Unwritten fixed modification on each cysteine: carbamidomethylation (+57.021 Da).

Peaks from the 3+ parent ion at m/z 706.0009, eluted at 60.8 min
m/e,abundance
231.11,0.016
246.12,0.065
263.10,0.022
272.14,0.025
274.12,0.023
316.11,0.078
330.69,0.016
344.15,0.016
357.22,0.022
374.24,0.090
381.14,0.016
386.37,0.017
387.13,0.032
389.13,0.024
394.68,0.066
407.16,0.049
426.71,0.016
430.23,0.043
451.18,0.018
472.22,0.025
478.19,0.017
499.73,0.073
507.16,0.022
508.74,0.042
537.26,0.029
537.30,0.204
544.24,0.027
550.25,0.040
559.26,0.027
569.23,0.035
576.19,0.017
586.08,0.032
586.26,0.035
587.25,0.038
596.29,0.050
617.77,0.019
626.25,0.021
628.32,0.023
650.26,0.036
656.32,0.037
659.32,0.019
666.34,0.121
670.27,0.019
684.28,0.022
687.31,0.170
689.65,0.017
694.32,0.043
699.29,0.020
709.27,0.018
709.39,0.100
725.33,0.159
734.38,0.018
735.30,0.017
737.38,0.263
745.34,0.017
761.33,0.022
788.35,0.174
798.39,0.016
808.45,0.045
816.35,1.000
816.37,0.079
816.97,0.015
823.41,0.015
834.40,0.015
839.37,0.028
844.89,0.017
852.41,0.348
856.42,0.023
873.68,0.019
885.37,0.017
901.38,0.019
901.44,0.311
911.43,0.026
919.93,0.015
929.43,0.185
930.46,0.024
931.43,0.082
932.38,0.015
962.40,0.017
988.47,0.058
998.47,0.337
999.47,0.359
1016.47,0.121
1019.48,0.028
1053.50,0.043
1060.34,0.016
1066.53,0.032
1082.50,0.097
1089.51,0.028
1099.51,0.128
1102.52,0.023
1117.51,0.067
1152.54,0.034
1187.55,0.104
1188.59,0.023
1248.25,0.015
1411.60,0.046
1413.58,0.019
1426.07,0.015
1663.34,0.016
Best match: CLRPCEISTFDAEYNLK
Posterior probability: 99%
Lower-ranked matches: none
Modifications: only the fixed ones; Chemical formula: C91H142N24O30S2; Precursor error: +2.1 ppm; Share of listed intensity explained: 72%; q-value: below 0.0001; Neutral mass: 2114.981 Da; Residues the ladder does not order: C1-L2, P4-C5, N15-K17
Peaks accounted for: a2 at 246.12, internal FD at 263.10, b2 at 274.12, internal DAE at 316.11, b5²⁺ at 344.15, y3-NH3 at 357.22, y3 at 374.24, internal PCE at 387.13, internal EYN at 407.16, y7²⁺ at 426.71, b3 at 430.23, internal STFD at 451.18, internal AEYN at 478.19, b8-H2O²⁺ at 499.73, b8²⁺ at 508.74, y4 at 537.30, b9-H2O²⁺ at 550.25, b9²⁺ at 559.26, internal PCEIS at 587.25, y5 at 666.34, b5-NH3 at 670.27, b5 at 687.31, y6 at 737.38, a6 at 788.35, b6 at 816.35, y7-H2O at 834.40, y7 at 852.41, a7 at 901.44, b7-H2O at 911.43, b7 at 929.43, a8 at 988.47, b8-H2O at 998.47, y8 at 999.47, b8 at 1016.47, y9-H2O at 1082.50, b9-H2O at 1099.51, b9 at 1117.51, y10 at 1187.55

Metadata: Digestion: trypsin. For these measurements the instrument was timsTOF Pro.